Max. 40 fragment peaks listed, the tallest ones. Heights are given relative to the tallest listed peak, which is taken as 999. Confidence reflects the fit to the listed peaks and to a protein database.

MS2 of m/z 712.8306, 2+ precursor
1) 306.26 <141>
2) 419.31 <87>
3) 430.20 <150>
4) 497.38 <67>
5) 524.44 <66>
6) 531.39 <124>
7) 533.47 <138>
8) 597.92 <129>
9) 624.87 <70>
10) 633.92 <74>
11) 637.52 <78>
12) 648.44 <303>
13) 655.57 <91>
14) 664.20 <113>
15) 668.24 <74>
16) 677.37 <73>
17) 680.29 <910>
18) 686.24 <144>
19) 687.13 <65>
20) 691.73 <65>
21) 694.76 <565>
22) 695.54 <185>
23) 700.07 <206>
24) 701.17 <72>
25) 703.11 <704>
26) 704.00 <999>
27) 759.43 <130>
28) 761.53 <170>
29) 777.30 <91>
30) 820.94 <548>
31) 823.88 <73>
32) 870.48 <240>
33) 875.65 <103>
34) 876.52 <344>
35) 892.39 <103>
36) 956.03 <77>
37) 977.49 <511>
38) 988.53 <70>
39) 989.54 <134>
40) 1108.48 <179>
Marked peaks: y2 +MR at 306.26 | y3 +L at 419.31 | y4 +N at 533.47 | y5 +D at 648.44 | y6 +I at 761.53 | y7 +D at 876.52 | y8 +T at 977.49 | y9 +M at 1108.48 | y11++ +GT at 633.92 | y12++ +S at 677.37 | b7 at 664.20 | b8 +I at 777.30 | b9 +D at 892.39 | y11-H2O++ at 624.87 | b5-H2O at 430.20 | b6-H2O at 531.39 | b8-H2O at 759.43 | b10-H2O at 988.53 | b10-NH3 at 989.54 | p-H2O++ at 704.00
Leading candidate: ASGTMTDIDNLMR
Match confidence: 0.99
PTMs: none
Elemental formula: C56H97N17O22S2
Monoisotopic mass: 1423.6435 Da
Share of listed intensity explained: 47%
Bond coverage: 10 of 12
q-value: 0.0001
Precursor neutral mass: 1423.647 Da

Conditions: Species listed for the study: Bathymodiolus thermophilus and Bathymodiolus azoricus. Experimental condition: material: gill tissue. The digest was prepared with trypsin. MS2 resolution: low (0.5 m/z tolerance).